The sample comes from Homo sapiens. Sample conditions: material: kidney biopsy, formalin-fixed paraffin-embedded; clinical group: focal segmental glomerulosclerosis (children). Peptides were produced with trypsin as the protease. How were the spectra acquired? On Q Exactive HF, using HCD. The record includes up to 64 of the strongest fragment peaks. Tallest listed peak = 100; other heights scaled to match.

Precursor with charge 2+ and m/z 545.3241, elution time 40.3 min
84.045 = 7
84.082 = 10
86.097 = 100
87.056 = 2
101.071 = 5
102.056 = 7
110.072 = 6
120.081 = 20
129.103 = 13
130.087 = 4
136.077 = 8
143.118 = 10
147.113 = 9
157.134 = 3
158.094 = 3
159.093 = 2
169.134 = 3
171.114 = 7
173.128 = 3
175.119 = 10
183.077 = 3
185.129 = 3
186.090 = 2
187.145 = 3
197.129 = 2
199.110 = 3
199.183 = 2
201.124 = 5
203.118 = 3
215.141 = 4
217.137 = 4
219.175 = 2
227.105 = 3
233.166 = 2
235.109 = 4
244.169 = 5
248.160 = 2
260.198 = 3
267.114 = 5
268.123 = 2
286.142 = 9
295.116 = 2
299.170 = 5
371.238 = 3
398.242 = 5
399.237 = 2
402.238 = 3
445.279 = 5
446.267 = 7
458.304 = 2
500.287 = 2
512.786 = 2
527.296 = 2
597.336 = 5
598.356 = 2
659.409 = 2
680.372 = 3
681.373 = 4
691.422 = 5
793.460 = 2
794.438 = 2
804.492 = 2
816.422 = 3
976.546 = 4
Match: IGDLFVGQLK
Match confidence: almost certain
PTMs: none; Chemical formula: C51H84N12O14; Calculated monoisotopic mass: 1088.6230 Da; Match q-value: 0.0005; Organism: Homo sapiens
Ion assignments:
147.11	y1 +K
260.20	y2 +L
445.28	y4 +GQ
691.42	y6 +FV
976.55	y9 +GDL
171.11	b2 +IG
286.14	b3 +D
129.10	y1-18
130.09	y1-17
143.12	a2
158.09	internal-GQ-28
186.09	internal-GQ
299.17	internal-GQL
398.24	internal-VGQL
84.05	imm(Q-17)
84.08	imm(K-17)
86.10	imm(L/I)
101.07	imm(Q)
120.08	imm(F)